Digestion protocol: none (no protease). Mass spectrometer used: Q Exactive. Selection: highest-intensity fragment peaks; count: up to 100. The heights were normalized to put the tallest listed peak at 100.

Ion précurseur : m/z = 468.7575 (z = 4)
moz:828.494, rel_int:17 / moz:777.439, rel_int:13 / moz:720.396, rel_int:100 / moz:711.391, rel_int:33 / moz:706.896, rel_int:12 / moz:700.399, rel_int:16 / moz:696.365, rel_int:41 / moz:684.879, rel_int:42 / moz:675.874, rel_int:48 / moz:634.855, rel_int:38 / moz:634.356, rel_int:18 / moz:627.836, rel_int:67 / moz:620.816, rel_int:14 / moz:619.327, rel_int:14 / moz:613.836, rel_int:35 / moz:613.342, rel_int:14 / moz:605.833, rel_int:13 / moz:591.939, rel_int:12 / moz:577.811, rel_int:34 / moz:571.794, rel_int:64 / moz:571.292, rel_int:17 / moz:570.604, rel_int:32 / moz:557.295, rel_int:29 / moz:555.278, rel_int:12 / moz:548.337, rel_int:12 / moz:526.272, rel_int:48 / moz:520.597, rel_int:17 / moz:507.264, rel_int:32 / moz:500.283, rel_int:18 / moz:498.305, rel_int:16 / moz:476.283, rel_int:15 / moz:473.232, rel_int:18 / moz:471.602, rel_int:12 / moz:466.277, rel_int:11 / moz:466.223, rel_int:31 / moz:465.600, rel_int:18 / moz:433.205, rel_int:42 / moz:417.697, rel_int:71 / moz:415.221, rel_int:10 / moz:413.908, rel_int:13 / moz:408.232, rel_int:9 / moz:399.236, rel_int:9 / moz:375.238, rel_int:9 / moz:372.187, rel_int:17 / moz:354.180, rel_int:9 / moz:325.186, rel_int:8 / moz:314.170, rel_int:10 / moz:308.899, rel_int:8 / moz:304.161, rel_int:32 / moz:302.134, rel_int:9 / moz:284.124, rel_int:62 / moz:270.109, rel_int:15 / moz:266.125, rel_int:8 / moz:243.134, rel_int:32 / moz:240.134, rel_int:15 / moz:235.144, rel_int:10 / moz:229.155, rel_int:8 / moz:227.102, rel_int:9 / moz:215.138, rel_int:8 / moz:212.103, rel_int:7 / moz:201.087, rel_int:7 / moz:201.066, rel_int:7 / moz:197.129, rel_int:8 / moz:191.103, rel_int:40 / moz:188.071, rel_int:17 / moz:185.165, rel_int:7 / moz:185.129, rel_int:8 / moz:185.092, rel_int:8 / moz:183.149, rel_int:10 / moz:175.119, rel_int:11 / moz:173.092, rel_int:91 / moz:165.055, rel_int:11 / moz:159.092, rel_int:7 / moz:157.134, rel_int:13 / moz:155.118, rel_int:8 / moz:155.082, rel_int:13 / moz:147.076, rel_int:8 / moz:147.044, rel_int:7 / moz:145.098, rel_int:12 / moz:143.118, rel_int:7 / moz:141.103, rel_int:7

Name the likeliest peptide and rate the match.
#1 KGADKTVKGPDGLTALEAT (0.99)

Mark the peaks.
173.092 y2-H2O | 191.103 y2 | 240.134 b3-NH3 | 270.109 internal GPD | 302.134 y3-H2O | 314.170 internal ALE | 354.180 b4-H2O | 372.187 b4 | 415.221 y4-H2O | 500.283 b5 | 555.278 internal PDGLTA | 577.811 b12++ | 627.836 y13-NH3++ | 634.356 b13++ | 675.874 b14-H2O++ | 684.879 b14++ | 700.399 b7 | 711.391 b15-H2O++ | 720.396 b15++ | 828.494 b8